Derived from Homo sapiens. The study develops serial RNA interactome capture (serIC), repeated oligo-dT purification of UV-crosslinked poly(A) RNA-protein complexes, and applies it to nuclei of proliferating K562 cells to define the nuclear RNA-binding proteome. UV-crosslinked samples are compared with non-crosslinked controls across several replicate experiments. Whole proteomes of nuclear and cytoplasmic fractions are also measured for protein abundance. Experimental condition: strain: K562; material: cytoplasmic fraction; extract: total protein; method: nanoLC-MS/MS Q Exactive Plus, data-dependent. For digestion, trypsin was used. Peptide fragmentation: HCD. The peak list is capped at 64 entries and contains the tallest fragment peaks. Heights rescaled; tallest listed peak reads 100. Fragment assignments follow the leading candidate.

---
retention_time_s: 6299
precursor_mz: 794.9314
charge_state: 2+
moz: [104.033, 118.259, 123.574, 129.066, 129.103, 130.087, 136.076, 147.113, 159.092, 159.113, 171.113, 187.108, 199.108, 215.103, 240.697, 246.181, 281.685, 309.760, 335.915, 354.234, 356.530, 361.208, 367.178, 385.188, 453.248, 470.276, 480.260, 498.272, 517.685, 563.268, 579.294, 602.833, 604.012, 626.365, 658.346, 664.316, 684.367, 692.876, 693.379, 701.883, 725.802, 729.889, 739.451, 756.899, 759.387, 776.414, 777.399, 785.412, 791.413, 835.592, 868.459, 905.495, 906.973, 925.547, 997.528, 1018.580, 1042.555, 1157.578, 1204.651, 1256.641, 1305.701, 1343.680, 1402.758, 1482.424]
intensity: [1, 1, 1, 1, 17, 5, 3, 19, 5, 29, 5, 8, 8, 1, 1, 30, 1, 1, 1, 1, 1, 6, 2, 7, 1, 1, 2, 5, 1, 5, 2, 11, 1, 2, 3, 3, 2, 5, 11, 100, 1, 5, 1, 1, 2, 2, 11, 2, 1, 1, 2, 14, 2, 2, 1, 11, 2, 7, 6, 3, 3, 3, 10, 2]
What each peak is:
mz,ion
147.113,y1+
246.181,y2+
361.208,y3+
563.268,y5+
664.316,y6+
777.399,y7+
905.495,y8+
453.248,y8++
1018.580,y9+
1204.651,y10+
602.833,y10++
1305.701,y11+
1402.758,y12+
701.883,y12++
187.108,b2+
684.367,b6+
925.547,b8+
1343.680,b12+
129.103,y1-H2O+
130.087,y1-NH3+
759.387,y7-H2O+
692.876,y12-H2O++
159.113,a2+
171.113,internal PT-CO
199.108,internal PT
215.103,internal DV
367.178,internal PTW-H2O
385.188,internal PTW
498.272,internal PTWL
626.365,internal PTWLK
739.451,internal PTWLKL
159.092,imm. W
First choice: SVPTWLKLTSDDVK
Posterior probability: 99%
Alternatives: nothing close
Modifications: none; Calculated monoisotopic mass: 1587.8508 Da; Explained intensity: 83%; Backbone bonds with an ion: 11 of 13; Protein match: Small ribosomal subunit protein uS15 (RPS13, P62277); Protein's organism: Homo sapiens; Residues the ladder does not order: S1-V2, S10-D11